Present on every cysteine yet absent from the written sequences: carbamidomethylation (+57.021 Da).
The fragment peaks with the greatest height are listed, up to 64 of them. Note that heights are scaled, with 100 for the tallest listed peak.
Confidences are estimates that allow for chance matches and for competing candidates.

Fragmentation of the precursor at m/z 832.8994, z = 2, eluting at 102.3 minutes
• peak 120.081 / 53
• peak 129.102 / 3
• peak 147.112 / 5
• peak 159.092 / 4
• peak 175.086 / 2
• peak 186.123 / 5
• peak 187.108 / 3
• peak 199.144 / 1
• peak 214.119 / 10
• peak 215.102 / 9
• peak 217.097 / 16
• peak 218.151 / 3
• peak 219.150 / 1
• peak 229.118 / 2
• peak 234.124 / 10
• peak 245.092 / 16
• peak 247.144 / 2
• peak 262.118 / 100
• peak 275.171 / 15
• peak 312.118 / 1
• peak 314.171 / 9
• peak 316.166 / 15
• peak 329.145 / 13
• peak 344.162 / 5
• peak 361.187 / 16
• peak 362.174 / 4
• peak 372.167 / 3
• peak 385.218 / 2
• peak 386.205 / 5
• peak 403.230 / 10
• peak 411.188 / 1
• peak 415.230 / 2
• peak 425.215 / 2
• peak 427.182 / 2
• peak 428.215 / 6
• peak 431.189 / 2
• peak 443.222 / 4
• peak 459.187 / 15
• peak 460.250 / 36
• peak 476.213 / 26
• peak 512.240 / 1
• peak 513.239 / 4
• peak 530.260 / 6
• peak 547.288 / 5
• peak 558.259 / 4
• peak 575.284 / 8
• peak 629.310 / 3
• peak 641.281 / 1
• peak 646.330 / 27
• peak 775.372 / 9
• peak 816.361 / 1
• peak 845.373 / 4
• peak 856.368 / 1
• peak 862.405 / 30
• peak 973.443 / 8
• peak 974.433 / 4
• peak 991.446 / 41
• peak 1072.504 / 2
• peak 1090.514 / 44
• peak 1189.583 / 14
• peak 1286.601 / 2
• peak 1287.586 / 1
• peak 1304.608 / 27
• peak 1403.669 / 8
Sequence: FNVDVVESEWGQGAK
Reliability: confident
Formula: C74H109N19O25
Calculated monoisotopic mass: 1663.7842 Da
Share of listed intensity explained: 90%
Backbone bonds with an ion: 13 of 14
Interpreted peaks: immonium F at 120.081 | y1-H2O at 129.102 | y1 at 147.112 | immonium W at 159.092 | int NV-CO at 186.123 | int VD-CO at 187.108 | int VV at 199.144 | int NV at 214.119 | int VD at 215.102 | y2 at 218.151 | int VE at 229.118 | a2 at 234.124 | b2-NH3 at 245.092 | b2 at 262.118 | y3 at 275.171 | int VDV at 314.171 | int NVD at 329.145 | b3-NH3 at 344.162 | b3 at 361.187 | int WGQ at 372.167 | y4-H2O at 385.218 | y4-NH3 at 386.205 | y4 at 403.230 | int NVDV at 428.215 | y5-NH3 at 443.222 | b4-NH3 at 459.187 | y5 at 460.250 | b4 at 476.213 | a5 at 547.288 | b5-NH3 at 558.259 | b5 at 575.284 | y6 at 646.330 | y7 at 775.372 | y8-NH3 at 845.373 | y8 at 862.405 | y9-H2O at 973.443 | y9 at 991.446 | y10-H2O at 1072.504 | y10 at 1090.514 | y11 at 1189.583 | y12-H2O at 1286.601 | y12-NH3 at 1287.586 | y12 at 1304.608 | y13 at 1403.669

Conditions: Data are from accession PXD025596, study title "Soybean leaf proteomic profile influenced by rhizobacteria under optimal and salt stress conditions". The analysed material came from Glycine max. Sample details: material: leaf; setting: growth chamber, vermiculite; time: 28 days after planting. The protease used was trypsin. The instrument in this experiment was Q Exactive HF.